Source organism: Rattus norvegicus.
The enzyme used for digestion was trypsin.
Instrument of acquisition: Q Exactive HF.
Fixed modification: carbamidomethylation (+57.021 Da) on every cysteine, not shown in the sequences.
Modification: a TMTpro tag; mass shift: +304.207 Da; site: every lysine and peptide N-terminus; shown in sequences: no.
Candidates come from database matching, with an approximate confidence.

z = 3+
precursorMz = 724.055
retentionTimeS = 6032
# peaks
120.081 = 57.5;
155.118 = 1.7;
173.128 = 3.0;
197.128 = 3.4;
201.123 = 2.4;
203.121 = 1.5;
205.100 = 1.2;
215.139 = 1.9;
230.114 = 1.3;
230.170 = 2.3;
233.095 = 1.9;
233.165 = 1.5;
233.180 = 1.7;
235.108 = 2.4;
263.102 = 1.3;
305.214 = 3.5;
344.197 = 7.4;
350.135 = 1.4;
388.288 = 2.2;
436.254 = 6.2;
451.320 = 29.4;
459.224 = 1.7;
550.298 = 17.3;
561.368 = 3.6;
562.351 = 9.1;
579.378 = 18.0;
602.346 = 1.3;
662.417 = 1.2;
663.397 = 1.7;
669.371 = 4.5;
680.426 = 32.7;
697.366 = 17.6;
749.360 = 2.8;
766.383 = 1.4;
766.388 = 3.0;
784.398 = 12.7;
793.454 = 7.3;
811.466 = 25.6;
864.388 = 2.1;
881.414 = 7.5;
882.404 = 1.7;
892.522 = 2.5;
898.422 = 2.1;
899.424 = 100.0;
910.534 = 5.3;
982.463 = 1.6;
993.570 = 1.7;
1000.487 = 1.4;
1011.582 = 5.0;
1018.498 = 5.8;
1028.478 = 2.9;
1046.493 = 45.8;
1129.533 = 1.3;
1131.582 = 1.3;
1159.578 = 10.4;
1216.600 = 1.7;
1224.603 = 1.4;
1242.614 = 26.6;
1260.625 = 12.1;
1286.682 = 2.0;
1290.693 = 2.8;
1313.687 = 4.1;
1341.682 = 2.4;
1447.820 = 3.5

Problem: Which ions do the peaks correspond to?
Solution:
120.081 → Imm-F
173.128 → internal-TV-CO
197.128 → internal-LT-H2O
201.123 → internal-TV
205.100 → internal-MT-CO
215.139 → internal-LT
230.114 → internal-TQ
233.095 → internal-MT
235.108 → internal-FS
263.102 → internal-DF
305.214 → whole tag
350.135 → internal-FSD
436.254 → b1
451.320 → y1
550.298 → b2
561.368 → y2-H2O
562.351 → y2-NH3
579.378 → y2
662.417 → y3-H2O
663.397 → y3-NH3
669.371 → a3
680.426 → y3
697.366 → b3
766.388 → b4-H2O
784.398 → b4
793.454 → y4-H2O
811.466 → y4
881.414 → b5-H2O
882.404 → b5-NH3
892.522 → y5-H2O
899.424 → b5
910.534 → y5
993.570 → y6-H2O
1011.582 → y6
1018.498 → a6
1028.478 → b6-H2O
1046.493 → b6
1131.582 → a7
1159.578 → b7
1242.614 → b8-H2O
1260.625 → b8
1341.682 → b9-H2O

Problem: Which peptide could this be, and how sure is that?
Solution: MNFSDFLTVMTQK
Assignment confidence: confident, 99%
Close rivals: none

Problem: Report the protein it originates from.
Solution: Centrin 2 (Cetn2, G3V9W0), residues 247 to 259; it is shared, with other genes numbering 1.